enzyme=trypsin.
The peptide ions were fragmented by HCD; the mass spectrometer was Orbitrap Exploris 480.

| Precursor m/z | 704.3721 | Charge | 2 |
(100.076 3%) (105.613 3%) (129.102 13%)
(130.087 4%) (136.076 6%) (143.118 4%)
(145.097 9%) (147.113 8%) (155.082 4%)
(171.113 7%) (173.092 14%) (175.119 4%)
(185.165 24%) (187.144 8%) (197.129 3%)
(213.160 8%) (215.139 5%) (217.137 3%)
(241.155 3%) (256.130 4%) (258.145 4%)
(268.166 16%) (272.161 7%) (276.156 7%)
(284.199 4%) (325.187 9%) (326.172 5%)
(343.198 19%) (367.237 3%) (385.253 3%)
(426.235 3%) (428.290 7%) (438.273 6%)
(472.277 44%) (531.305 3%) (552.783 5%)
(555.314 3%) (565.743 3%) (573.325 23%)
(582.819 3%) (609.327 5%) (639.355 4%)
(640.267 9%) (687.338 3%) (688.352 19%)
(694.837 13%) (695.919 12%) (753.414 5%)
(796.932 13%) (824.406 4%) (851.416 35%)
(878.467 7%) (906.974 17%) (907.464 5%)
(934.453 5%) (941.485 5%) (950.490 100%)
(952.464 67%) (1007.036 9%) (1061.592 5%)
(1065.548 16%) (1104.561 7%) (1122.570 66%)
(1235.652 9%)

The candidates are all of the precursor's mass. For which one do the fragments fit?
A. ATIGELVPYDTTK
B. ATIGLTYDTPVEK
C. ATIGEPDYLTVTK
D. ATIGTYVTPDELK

(B)

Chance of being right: 99%
Marked peaks:
129.102,y1-H2O
130.087,y1-NH3
136.076,imm(Y)
143.118,internal IG-CO
145.097,a2
147.113,y1
155.082,b2-H2O
171.113,internal IG
173.092,b2
187.144,internal TI-CO
197.129,internal PV
215.139,internal TI
258.145,y2-H2O
268.166,b3-H2O
272.161,internal TIG
276.156,y2
284.199,internal IGL
325.187,b4-H2O
326.172,internal PVE
343.198,b4
438.273,b5-H2O
472.277,y4
552.783,y10-H2O++
555.314,y5-H2O
573.325,y5
609.327,y11-H2O++
688.352,y6
851.416,y7
934.453,y8-H2O
952.464,y8
1065.548,y9
1104.561,y10-H2O
1122.570,y10
1235.652,y11